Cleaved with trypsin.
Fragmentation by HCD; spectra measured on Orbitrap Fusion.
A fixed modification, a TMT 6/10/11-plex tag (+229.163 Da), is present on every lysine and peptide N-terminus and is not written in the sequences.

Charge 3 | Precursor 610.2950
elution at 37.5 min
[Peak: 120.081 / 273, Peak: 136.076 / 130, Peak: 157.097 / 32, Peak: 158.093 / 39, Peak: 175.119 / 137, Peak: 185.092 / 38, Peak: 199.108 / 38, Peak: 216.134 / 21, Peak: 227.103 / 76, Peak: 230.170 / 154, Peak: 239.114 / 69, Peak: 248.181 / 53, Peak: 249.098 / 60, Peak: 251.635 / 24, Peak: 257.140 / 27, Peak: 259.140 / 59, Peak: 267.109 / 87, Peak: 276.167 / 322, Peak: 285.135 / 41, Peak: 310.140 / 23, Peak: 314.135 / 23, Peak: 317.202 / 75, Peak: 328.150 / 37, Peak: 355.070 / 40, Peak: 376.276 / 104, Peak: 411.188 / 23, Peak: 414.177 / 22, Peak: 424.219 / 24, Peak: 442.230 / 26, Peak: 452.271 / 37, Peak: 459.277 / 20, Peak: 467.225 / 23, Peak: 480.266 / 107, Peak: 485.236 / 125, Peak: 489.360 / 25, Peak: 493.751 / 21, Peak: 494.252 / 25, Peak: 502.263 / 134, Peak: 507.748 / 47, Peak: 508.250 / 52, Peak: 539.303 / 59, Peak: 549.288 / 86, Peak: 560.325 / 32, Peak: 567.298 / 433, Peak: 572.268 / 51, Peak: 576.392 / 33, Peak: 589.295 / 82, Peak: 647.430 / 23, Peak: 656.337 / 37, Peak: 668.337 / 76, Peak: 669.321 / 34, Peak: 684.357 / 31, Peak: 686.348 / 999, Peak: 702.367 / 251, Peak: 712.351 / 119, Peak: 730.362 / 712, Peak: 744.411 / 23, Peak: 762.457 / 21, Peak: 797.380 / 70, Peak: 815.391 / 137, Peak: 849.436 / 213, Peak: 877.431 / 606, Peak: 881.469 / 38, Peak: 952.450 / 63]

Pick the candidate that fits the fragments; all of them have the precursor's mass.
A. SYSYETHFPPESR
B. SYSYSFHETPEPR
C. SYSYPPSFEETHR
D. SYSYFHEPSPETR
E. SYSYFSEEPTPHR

The peptide is SYSYFHEPSPETR (D). The b and y ions that match come to 5 for A, 5 for B, 5 for C, 15 for D and 7 for E.

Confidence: 0.99
Interpreted peaks: 686.348 [y6], 730.362 [b4], 877.431 [b5], 567.298 [b3], 276.167 [y2], 120.081 [immonium F], 702.367 [a4], 849.436 [a5], 230.170 [intact tag], 175.119 [y1], 815.391 [y7], 502.263 [y4], 136.076 [immonium Y], 485.236 [y4-NH3], 712.351 [b4-H2O], 480.266 [b2], 267.109 [internal HE], 549.288 [b3-H2O], 589.295 [y5], 668.337 [y6-H2O], 227.103 [internal EP], 317.202 [b1], 797.380 [y7-H2O], 239.114 [internal HE-CO], 952.450 [y8], 249.098 [internal HE-H2O], 259.140 [y2-NH3], 539.303 [a3], 508.250 [b6^2 13C], 572.268 [b7^2], 507.748 [b6^2], 285.135 [internal FH], 158.093 [y1-NH3], 185.092 [internal PS], 199.108 [internal EP-CO], 328.150 [internal PET], 452.271 [a2], 669.321 [y6-NH3], 157.097 [internal PS-CO], 257.140 [internal FH-CO], 251.635 [y4^2], 411.188 [internal EPSP], 310.140 [internal PET-H2O], 314.135 [internal EPS], 414.177 [internal FHE]